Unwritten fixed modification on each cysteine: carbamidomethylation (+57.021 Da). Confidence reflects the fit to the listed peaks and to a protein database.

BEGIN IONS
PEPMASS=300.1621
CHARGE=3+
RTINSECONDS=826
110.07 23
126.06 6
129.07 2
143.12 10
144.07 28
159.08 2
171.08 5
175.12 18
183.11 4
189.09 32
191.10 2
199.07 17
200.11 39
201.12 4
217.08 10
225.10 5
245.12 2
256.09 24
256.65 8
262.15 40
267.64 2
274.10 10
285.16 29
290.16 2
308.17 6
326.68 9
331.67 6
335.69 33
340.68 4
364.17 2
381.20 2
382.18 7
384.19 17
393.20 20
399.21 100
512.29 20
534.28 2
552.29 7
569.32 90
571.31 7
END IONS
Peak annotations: 110.07: imm H; 159.08: TG internal; 175.12: y1; 189.09: DT-CO internal; 191.10: y3-H2O(2+); 199.07: DT-H2O internal; 200.11: y3(2+); 201.12: a2; 217.08: DT internal; 225.10: HS internal; 245.12: y2-NH3; 256.09: DTG-H2O internal; 256.65: y4(2+); 262.15: y2; 274.10: DTG internal; 285.16: y5(2+); 308.17: GIH internal; 326.68: y6-H2O(2+); 335.69: y6(2+); 381.20: y3-H2O; 382.18: y3-NH3; 384.19: y7-H2O(2+); 393.20: y7(2+); 399.21: y3; 512.29: y4; 552.29: y5-NH3; 569.32: y5
Likeliest peptide: IDTGIHSR
Confidence in the match: 99%
Modified residues: none | Elemental formula: C37H63N13O13 | Calculated monoisotopic mass: 897.4668 Da | Error: -2.6 ppm | Explained intensity: 88% | Cleavages seen: 7 of 7 | Precursor neutral mass: 897.464 Da

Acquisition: Taxonomy: Homo sapiens. The fragments were produced by HCD.